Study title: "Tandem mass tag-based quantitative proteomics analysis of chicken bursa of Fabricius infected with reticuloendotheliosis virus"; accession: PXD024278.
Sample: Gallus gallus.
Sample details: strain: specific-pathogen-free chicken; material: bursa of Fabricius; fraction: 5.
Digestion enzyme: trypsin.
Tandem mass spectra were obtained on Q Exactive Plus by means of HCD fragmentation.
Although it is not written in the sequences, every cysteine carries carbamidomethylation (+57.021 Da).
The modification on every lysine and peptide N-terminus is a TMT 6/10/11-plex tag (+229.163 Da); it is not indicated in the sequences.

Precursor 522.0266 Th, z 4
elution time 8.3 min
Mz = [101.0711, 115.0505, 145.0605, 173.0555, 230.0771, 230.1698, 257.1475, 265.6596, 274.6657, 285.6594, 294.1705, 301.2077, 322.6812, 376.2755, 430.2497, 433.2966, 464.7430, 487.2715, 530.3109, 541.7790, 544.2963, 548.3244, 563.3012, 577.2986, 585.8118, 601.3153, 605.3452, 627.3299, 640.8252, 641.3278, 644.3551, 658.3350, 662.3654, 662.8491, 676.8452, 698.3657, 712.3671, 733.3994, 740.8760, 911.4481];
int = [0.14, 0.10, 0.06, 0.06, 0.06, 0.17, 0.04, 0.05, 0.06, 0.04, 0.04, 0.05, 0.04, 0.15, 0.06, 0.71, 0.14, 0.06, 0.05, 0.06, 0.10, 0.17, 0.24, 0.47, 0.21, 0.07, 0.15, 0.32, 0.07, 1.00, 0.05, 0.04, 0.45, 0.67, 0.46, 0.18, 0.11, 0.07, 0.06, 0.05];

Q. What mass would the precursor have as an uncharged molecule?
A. 2084.077 Da, which is the difference m/z − 1.00728 multiplied by 4.

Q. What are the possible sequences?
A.
1) AEGGGGGGRPGAQAAGGDGK 0.99

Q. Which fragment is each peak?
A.
y1: 376.2755
y2: 433.2966
y3: 548.3244
y3²⁺: 274.6657
y4: 605.3452
y5: 662.3654
y6: 733.3994
b1: 301.2077
b2: 430.2497
b3: 487.2715
b4: 544.2963
b5: 601.3153
b6: 658.3350
b9²⁺: 464.7430
b11²⁺: 541.7790
b12²⁺: 577.2986
b13²⁺: 641.3278
b14²⁺: 676.8452
b15²⁺: 712.3671
b16²⁺: 740.8760
y3-H2O: 530.3109
y3-H2O²⁺: 265.6596
y4-H2O²⁺: 294.1705
y5-H2O: 644.3551
y5-H2O²⁺: 322.6812
b9-NH3: 911.4481
int(GG): 115.0505
int(GD-CO): 145.0605
int(GD): 173.0555
int(GGD): 230.0771
imm. Q: 101.0711
tag ion: 230.1698

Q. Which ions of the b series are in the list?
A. b1, b2, b3, b4, b5, b6, b9, b11, b12, b13, b14, b15 and b16.

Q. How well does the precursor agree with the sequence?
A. Theoretical m/z 522.0264; mass error +0.4 ppm.

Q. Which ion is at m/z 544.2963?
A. m/z 544.2963, ion b4, the first 4 residues (AEGG), charge 1+.